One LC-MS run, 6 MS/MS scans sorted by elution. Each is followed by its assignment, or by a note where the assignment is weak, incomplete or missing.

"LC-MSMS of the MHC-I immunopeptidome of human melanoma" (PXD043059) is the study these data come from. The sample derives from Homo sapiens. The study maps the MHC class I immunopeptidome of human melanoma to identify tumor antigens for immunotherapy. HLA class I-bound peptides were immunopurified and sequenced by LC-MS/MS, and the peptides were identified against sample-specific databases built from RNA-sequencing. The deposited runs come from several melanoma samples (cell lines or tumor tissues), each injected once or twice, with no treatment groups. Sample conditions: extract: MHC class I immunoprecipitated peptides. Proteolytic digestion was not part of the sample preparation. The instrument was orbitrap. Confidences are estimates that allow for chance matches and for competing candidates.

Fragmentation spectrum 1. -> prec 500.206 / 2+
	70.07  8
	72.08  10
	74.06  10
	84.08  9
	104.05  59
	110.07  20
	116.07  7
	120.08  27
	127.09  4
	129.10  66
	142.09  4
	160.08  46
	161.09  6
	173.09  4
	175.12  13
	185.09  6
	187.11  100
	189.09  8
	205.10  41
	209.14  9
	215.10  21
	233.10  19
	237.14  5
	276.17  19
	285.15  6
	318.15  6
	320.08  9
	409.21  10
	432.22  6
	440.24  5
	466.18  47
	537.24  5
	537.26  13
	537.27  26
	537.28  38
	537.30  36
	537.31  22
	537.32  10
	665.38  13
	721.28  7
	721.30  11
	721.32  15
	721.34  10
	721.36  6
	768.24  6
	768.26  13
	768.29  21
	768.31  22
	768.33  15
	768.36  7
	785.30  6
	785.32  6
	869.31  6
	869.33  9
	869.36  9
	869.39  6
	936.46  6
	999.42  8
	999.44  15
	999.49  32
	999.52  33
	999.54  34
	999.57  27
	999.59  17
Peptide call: none found

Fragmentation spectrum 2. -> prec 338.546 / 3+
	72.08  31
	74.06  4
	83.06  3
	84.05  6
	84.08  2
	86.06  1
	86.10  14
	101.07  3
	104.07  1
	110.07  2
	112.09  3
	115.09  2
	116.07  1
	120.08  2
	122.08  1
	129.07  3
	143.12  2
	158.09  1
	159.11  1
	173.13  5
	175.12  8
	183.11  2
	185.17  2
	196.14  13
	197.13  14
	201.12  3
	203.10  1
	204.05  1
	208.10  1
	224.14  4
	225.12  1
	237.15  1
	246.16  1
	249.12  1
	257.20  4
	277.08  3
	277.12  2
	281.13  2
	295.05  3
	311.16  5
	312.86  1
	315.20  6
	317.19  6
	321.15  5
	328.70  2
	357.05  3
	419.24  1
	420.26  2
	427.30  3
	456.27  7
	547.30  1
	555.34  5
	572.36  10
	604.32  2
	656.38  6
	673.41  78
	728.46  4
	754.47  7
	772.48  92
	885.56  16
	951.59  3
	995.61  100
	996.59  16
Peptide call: no confident match

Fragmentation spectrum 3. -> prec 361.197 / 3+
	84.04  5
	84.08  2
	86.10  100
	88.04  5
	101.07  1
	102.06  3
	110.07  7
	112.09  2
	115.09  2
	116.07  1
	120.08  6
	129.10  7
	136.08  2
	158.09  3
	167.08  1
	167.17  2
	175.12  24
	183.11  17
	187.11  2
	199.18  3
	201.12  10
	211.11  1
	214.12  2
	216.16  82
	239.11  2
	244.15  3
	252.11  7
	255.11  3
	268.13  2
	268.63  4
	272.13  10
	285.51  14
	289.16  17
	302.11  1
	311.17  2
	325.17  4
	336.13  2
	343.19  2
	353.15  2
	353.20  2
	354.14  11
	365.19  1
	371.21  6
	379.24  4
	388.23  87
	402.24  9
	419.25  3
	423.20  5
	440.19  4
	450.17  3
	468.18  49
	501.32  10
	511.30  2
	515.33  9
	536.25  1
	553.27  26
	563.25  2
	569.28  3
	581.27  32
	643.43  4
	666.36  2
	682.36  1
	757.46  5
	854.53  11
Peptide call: SLHQDLVNR
Chance of being right: 0.85
Marked peaks: 84.04: Imm-Q-NH3 | 86.10: Imm-L/I | 88.04: Imm-D | 101.07: Imm-Q | 110.07: Imm-H | 112.09: Imm-R-NH3 | 158.09: y1-NH3 | 175.12: y1 | 183.11: b2-H2O | 201.12: b2 | 214.12: int(VN) | 272.13: y2-NH3 | 289.16: y2 | 371.21: y3-NH3 | 388.23: y3 | 501.32: y4 | 553.27: a5 | 563.25: b5-H2O | 581.27: b5

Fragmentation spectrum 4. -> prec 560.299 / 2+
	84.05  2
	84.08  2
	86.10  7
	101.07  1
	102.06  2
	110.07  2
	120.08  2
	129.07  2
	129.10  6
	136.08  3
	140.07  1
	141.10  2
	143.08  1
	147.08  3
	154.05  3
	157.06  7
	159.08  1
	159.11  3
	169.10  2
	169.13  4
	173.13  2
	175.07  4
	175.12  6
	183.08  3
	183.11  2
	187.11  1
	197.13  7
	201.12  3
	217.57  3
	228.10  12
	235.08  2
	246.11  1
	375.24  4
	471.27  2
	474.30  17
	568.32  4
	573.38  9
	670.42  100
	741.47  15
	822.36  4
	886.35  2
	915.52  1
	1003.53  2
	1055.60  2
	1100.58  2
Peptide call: unidentified

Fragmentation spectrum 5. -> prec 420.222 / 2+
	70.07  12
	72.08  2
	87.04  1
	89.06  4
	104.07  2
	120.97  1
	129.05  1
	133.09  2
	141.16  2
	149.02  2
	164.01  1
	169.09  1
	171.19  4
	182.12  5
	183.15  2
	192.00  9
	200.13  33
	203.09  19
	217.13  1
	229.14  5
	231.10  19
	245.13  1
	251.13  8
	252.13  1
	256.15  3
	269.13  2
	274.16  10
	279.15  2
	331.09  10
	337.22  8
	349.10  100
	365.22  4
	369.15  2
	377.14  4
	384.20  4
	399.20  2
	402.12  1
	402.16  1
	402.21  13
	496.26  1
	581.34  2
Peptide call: unassigned

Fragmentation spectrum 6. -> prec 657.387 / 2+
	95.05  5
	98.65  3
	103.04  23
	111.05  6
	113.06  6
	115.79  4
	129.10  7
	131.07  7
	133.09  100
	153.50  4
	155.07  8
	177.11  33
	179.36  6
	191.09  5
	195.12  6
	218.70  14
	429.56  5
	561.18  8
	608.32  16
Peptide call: unknown